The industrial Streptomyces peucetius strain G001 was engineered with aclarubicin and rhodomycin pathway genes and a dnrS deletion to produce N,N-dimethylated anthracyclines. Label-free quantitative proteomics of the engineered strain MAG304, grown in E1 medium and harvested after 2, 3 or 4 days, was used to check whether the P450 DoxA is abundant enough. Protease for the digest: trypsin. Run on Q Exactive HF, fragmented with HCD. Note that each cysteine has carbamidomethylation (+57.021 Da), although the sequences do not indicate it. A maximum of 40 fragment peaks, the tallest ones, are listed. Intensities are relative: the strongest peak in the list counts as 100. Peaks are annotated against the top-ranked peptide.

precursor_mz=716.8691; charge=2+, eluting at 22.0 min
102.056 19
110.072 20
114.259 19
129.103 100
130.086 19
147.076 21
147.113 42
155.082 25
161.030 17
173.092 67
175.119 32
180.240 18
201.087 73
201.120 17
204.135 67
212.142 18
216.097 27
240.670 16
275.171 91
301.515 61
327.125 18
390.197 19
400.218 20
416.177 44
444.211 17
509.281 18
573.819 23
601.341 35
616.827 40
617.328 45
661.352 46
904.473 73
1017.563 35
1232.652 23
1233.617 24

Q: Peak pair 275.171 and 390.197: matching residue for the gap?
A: The match is asparagine (N) with deamidation: gap 115.026, residue mass 115.027.

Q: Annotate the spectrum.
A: 147.113 y1, 204.135 y2, 275.171 y3, 390.197 y4, 661.352 y7, 904.473 y9, 1017.563 y10, 509.281 y10^2, 1232.652 y13, 616.827 y13^2, 201.087 b2, 416.177 b5, 129.103 y1-H2O, 130.086 y1-NH3, 327.125 b4-H2O, 173.092 a2, 216.097 internal SGA, 102.056 immonium E, 617.328 y13^2 M+1

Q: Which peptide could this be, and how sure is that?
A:
* AESGAIDKATVN(deam)AGK: 0.99

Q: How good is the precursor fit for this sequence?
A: Against the calculated m/z of 716.8675, the error is +2.2 ppm.